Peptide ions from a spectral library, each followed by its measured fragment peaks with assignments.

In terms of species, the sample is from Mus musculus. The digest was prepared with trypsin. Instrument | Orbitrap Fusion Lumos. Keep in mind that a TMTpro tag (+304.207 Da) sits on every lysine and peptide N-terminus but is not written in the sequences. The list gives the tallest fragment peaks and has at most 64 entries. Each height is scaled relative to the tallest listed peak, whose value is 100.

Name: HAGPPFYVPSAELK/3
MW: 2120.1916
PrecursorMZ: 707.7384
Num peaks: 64
110.071 15 imm H
136.076 9 imm Y
157.097 8 PS-28 internal
167.081 7 PS-18 internal
175.119 8
185.092 8 PS internal
188.123 7
221.640 7 b_1^2+
230.170 34
238.118 9
248.194 6
257.159 6 b_2^2+
278.167 6
281.178 15
305.214 33 whole tag
319.194 11
321.209 82
323.225 24
376.251 6
385.172 8 PSAE internal
388.288 8
390.303 13
406.262 8
414.277 9 a_1
418.298 33
451.319 94 y_1
458.321 10
477.250 10
513.310 24 b_2
532.342 7
544.371 9
546.378 7
564.404 38 y_2
570.331 100 b_3
600.386 8
630.353 7
633.390 8
652.362 11
667.384 53 b_4
669.388 12
675.432 7 y_3-18
690.441 32
693.371 6
693.445 20 y_3
699.430 6
736.441 17 a_5
746.475 9 y_4-18
764.436 9 b_5
764.485 16 y_4
851.513 18 y_5
883.515 77 a_6
910.441 6
911.506 65 b_6
948.566 65 y_6
964.540 7
977.588 6
997.564 17
1046.573 31 a_7
1074.569 36 b_7
1110.653 7
1185.684 9
1240.708 6
1253.718 16
1254.717 52
Probability correct: 0.99

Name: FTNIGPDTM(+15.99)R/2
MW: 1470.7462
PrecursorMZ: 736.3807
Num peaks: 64
112.087 1 imm R-17
158.092 2 y_1-17
175.119 11 y_1
188.151 1
213.087 1
230.170 6
232.140 8
232.177 2
241.129 2
258.156 4 y_2-64
270.109 2 GPD internal
272.172 2
305.214 4 whole tag
314.134 1 PDT internal
315.177 2
316.161 4
341.157 2
353.145 1
359.204 34 y_3-64
423.202 8 y_3
424.288 6 a_1
433.273 2
452.283 11 b_1
457.204 2
553.330 4 b_2
554.257 2
571.284 3 y_5-64
611.278 5
628.304 7 y_6-64
639.378 3 a_3
667.373 15 b_3
692.304 2 y_6
741.389 4 y_7-64
752.462 8 a_4
780.458 12 b_4
837.478 11 b_5
838.404 2
855.431 4 y_8-64
956.479 8 y_9-64
977.573 2
1040.584 2
1049.558 10 b_7
1103.546 3
1175.583 2
1178.590 5
1203.591 2
1207.610 2
1229.597 4
1246.618 18
1247.617 41
1275.614 2
1294.650 3
1296.602 2
1310.621 1
1311.730 2
1312.592 1
1312.714 3
1313.616 1
1317.614 1
1363.729 3
1389.747 2
1407.755 100
1453.744 1
1456.729 2
Probability correct: 0.99

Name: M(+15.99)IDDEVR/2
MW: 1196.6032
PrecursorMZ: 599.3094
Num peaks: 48
158.092 3 y_1-17
175.119 15 y_1
230.170 3
245.076 1
257.160 3 y_2-17
274.187 31 y_2
276.216 2
305.214 2 whole tag
328.197 4
385.219 1 y_3-18
387.211 3
388.251 2
403.229 19 y_3
443.224 1
447.325 11
452.250 2 b_1
458.246 2
501.335 1 b_2-64
518.256 20 y_4
548.298 2
565.333 1 b_2
616.361 9 b_3-64
633.283 2 y_5
651.345 4
680.360 2 b_3
729.340 1 y_6-17
731.387 13 b_4-64
746.367 3 y_6
795.385 5 b_4
829.402 1
832.435 2
860.429 15 b_5-64
901.437 1
904.446 3
924.428 6 b_5
955.449 3
972.473 11
973.474 24
1001.469 1
1036.470 2
1037.480 5
1050.524 1
1077.548 8
1091.570 1
1115.597 1
1133.610 100
1179.596 2
1182.586 3
Probability correct: 0.99